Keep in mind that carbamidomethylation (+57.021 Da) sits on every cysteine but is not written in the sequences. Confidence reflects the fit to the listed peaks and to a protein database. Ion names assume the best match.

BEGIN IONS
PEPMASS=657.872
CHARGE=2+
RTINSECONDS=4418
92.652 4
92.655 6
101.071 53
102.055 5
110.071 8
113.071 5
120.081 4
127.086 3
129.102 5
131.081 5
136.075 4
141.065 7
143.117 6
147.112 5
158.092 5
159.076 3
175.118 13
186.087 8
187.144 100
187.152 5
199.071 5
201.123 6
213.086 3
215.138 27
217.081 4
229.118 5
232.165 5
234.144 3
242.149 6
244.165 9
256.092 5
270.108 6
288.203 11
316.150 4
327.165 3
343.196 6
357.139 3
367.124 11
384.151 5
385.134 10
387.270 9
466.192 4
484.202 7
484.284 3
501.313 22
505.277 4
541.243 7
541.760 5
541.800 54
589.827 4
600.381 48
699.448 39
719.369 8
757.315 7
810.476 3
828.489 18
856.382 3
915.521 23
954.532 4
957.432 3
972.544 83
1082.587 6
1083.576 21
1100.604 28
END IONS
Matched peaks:
m/z 101.071: imm(Q)
m/z 102.055: imm(E)
m/z 158.092: y1-NH3
m/z 175.118: y1
m/z 186.087: int(QG)
m/z 187.144: a2
m/z 199.071: int(SE-H2O)
m/z 201.123: int(EV-CO)
m/z 215.138: b2
m/z 217.081: int(SE)
m/z 229.118: int(EV)
m/z 242.149: int(LQ)
m/z 288.203: y2
m/z 316.150: int(SEV)
m/z 343.196: b3
m/z 387.270: y3
m/z 484.284: y4-NH3
m/z 501.313: y4
m/z 541.800: y10-H2O 2+
m/z 600.381: y5
m/z 699.448: y6
m/z 810.476: y7-H2O
m/z 828.489: y7
m/z 915.521: y8
m/z 954.532: y9-H2O
m/z 972.544: y9
m/z 1082.587: y10-H2O
m/z 1083.576: y10-NH3
m/z 1100.604: y10
ID: TLQGSEVVNVLR
Conf.: 0.99
Formula: C56H99N17O19
Calculated monoisotopic mass: 1313.7303 Da
Explained intensity: 77%
Bond coverage: 10 of 11
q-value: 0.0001
Precursor neutral mass: 1313.729 Da
Order taken from the database: T1-L2

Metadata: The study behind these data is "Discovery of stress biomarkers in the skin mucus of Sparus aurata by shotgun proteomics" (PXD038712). Source species: Sparus aurata. Sample details: material: skin mucus; treatment: hypoxia. Enzyme: trypsin. Spectra from Q Exactive.